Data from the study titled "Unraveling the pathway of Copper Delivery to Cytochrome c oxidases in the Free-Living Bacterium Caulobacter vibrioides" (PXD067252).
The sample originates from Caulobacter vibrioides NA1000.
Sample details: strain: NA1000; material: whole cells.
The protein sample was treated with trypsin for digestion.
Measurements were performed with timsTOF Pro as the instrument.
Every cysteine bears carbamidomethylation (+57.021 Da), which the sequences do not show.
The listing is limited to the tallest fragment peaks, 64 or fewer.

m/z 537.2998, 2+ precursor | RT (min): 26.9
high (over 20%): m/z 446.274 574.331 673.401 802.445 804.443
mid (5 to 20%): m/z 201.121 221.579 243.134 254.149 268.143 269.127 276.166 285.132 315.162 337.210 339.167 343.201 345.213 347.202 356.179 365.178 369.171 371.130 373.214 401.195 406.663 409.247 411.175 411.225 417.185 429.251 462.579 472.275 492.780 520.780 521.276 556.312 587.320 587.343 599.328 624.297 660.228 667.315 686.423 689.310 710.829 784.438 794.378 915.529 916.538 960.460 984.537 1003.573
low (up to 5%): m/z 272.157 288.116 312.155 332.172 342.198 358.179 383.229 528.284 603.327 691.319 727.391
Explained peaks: y2 +TR at 276.17, y3 +A at 347.20, y4 +V at 446.27, y5 +Q at 574.33, y6 +V at 673.40, y6++ at 337.21, y7 +E at 802.45, y8 +L at 915.53, b3 +ASL at 272.16, b7 at 727.39, y4-NH3 at 429.25, y5-H2O at 556.31, y7-H2O at 784.44, y9-H2O at 984.54, y9-H2O++ at 492.78, b3-H2O at 254.15, int LE at 243.13
Peptide matches:
1. ASLEVQVATR | 99%
Molecular formula: C45H80N14O16
Calculated mass: 1072.5877 Da
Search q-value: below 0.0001
Source protein: histidine kinase (CCNA_01352, A0A0H3C728)
Residues: 282-291
Precursor neutral mass: 1072.585 Da
Residues the ladder does not order: A1-S2, T9-R10